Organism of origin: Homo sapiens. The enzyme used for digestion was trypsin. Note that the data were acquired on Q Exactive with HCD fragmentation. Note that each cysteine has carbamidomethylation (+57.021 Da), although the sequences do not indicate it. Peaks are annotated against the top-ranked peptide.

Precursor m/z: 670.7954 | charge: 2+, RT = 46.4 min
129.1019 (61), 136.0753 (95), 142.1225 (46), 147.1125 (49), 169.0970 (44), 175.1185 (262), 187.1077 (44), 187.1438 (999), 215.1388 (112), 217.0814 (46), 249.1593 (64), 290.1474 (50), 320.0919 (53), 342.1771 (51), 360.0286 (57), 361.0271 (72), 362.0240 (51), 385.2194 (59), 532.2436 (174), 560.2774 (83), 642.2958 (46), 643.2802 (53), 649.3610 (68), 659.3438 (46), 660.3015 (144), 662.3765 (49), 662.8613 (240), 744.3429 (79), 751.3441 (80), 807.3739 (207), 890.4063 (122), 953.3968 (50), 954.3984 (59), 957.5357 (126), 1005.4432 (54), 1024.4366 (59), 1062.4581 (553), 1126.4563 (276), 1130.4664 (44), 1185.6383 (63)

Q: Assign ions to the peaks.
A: 187.1438 [a2] | 1062.4581 [y9-CH4SO] | 1126.4563 [y9] | 175.1185 [y1] | 807.3739 [y6] | 532.2436 [y4] | 660.3015 [y5] | 890.4063 [y7-CH4SO] | 215.1388 [b2] | 954.3984 [y7] | 1005.4432 [y8-CH4SO] | 320.0919 [internal GDM(ox)] | 643.2802 [y5-NH3] | 290.1474 [y2] | 642.2958 [y5-H2O]

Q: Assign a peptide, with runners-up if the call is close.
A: TIGDM(ox)FQNQDR
Est. probability: 99%

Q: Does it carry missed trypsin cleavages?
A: None were missed.

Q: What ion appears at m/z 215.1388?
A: The peak at m/z 215.1388 is b2: the first 2 residues (TI), charge 1+.